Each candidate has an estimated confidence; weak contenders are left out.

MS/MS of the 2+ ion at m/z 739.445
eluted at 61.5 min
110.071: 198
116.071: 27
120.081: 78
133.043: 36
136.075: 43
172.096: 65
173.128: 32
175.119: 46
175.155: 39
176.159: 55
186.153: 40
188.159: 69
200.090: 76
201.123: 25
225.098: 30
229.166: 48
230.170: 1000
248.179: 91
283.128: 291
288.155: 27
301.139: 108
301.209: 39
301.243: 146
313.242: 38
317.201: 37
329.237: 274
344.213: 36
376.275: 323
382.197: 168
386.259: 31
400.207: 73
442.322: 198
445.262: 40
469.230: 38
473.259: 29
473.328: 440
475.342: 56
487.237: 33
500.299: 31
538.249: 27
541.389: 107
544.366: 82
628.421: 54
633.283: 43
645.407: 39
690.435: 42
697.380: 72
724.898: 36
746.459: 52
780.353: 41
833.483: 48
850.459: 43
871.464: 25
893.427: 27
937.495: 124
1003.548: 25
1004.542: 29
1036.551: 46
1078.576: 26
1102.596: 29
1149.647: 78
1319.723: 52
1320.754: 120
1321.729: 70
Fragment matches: 376.275 [y1]; 475.342 [y2]; 690.435 [y4]; 850.459 [y5]; 937.495 [y6]; 1149.647 [y8]; 329.237 [b1]; 442.322 [b2]; 541.389 [b3]; 628.421 [b4]; 1003.548 [b7]; 301.243 [a1]; 133.043 [imm(C(cam))]; 230.170 [cleaved tag]
What it could be: {"[+229.1629]-VLVSC[+57.0215]TNVK[+229.1629]": 0.99}
Mods: a TMT 6/10/11-plex tag on the N-terminus, carbamidomethylation on C5 and a TMT 6/10/11-plex tag on K9 | Molecular formula: C59[13C]8H118N14[15N]2O18S | Intensity explained: 43% | Protein's organism: Bos taurus | Neutral mass: 1476.875 Da

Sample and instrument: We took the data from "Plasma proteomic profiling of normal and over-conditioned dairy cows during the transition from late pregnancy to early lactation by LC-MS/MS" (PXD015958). Material from Bos taurus was analysed. The study asks how the plasma proteome of dairy cows changes during the transition from late pregnancy to early lactation, and whether it differs between over-conditioned (high body condition score) and normal cows. Plasma from 5 cows per group at days -49, +7 and +21 relative to calving was measured by TMT 10plex quantitative proteomics, with a pooled internal standard in each plex. Sample details: strain: Holstein; material: blood plasma. Digestion protease: trypsin. Note that the instrument was Q Exactive Plus.